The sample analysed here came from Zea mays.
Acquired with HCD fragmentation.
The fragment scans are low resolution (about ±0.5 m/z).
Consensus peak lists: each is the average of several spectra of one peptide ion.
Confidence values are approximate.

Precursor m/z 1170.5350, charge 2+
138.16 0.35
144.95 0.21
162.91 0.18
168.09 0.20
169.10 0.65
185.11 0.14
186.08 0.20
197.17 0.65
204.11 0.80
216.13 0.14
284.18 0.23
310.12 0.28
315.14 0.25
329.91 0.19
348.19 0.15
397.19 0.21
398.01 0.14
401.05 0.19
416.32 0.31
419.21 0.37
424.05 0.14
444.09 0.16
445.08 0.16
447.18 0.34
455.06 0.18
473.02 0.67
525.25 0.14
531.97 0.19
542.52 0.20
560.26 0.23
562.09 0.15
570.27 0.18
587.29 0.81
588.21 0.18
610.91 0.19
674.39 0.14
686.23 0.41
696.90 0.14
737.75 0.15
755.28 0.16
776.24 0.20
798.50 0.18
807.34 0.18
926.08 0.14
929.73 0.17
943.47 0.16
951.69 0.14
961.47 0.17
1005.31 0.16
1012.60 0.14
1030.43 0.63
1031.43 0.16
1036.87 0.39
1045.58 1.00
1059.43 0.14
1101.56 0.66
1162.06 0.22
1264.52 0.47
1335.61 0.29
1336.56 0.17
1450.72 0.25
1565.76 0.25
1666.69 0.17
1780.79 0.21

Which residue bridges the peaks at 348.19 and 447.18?
The spacing comes out at 98.99. That corresponds to valine (V), residue mass 99.07.

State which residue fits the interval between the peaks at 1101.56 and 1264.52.
The distance between the peaks is 162.96, which fits the residue mass of tyrosine (Y), 163.06.

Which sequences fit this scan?
YSPVLNTDDAYASQEVNGPDGK
Chance of being right: 0.99

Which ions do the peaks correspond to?
y20^2 1045.58
y6 587.29
y2 204.11
y5 473.02
y11 1101.56
y10 1030.43
y12 1264.52
y7 686.23
a4 419.21
b4 447.18
y4 416.32
y13 1335.61
y15 1565.76
y14 1450.72
b5 560.26
y17 1780.79
y2-H2O 186.08
y6 isotope 588.21
y6-NH3 570.27
y13 isotope 1336.56
y16 1666.69
b9 1005.31
y10 isotope 1031.43
y9 943.47
b3 348.19
b6 674.39
b10-NH3 1059.43

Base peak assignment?
m/z 1045.58, ion y20^2, the last 20 residues (PVLNTDDAYASQEVNGPDGK), charge 2+.